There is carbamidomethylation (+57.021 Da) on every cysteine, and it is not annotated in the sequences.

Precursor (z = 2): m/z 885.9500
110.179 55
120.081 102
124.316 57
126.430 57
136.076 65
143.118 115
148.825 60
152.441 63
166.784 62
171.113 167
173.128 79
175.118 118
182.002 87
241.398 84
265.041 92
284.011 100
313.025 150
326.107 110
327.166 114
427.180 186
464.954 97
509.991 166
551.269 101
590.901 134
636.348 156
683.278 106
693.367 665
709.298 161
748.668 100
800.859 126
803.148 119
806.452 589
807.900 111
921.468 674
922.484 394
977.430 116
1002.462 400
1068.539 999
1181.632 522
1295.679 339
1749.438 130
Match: AVSSMNLFDLGGQYLR
Confidence in the match: high, 99%
Modified residues: none
Theoretical neutral mass: 1769.8771 Da
Intensity explained: 49%
Protein match: Poly(U)-binding-splicing factor PUF60 (PUF60, Q9UHX1)
Precursor neutral mass: 1769.885 Da
Explained peaks: 120.081 -> imm F | 136.076 -> imm Y | 143.118 -> a2 | 171.113 -> b2 | 175.118 -> y1 | 327.166 -> b4-H2O | 636.348 -> y5 | 693.367 -> y6 | 806.452 -> y7 | 1068.539 -> y9 | 1181.632 -> y10 | 1295.679 -> y11

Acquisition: The sample was obtained from Homo sapiens. Fragmented by HCD.